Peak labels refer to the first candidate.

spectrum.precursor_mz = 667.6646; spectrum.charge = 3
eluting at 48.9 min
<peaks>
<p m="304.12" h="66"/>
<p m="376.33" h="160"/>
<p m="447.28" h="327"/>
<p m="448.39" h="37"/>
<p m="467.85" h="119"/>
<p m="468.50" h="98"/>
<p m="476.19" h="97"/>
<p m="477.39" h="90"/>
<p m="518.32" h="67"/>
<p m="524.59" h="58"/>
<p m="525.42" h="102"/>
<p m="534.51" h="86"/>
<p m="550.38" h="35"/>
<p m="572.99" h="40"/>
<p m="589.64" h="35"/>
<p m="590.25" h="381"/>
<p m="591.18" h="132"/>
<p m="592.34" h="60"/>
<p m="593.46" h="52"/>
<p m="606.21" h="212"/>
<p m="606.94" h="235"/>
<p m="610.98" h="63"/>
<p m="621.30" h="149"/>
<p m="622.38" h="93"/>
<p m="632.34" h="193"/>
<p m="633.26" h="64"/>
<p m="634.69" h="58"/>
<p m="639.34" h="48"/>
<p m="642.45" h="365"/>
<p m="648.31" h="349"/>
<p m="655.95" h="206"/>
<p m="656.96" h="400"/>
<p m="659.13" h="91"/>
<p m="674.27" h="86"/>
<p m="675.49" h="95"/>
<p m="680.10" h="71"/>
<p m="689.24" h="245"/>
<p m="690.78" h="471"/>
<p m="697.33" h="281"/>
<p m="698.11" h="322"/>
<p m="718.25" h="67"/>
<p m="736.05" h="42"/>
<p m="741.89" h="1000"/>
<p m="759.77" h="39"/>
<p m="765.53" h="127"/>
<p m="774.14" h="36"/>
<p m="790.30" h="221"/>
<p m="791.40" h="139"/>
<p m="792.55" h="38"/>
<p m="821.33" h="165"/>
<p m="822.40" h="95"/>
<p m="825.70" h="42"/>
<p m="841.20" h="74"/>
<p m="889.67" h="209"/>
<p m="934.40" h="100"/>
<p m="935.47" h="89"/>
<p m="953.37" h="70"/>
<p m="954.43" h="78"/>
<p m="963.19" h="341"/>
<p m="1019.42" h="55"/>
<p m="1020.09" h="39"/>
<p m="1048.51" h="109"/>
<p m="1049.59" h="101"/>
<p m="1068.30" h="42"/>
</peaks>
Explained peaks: y2+ +ER (304.12), y4+ +GD (476.19), y5+ +N (590.25), y6+ +V (689.24), y7+ +T (790.30), y8+ +Y (953.37), y9++ +N (534.51), b4+ (674.27), b5+ +F (821.33), b6+ +L (934.40), b7+ +N (1048.51), b8++ +Y (606.21), b9++ +T (656.96), b10-H2O++ (697.33), y5+ iso1 (591.18), y7+ iso1 (791.40), b5+ iso1 (822.40)
Proposed peptide: (tmt)-DTIDFLNYTVNGDER
Confidence: firm, 99%
Also possible: none
PTMs: a TMT 6/10/11-plex tag on the N-terminus
Monoisotopic mass: 1999.9690 Da
Error: +1.5 ppm
Explained intensity: 30%
Bond coverage: 9 of 14
From protein: Epidermal growth factor receptor kinase substrate 8 (EPS8, Q12929)
Species: Homo sapiens
Neutral mass: 1999.972 Da
Order taken from the database: D1-D4, G12-D13, E14-R15

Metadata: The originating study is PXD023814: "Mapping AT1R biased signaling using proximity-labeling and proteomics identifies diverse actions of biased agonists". This sample is of Homo sapiens origin. Protease used: trypsin. Fragmentation was carried out by CID. Expect fragment mass errors of up to 0.5 m/z.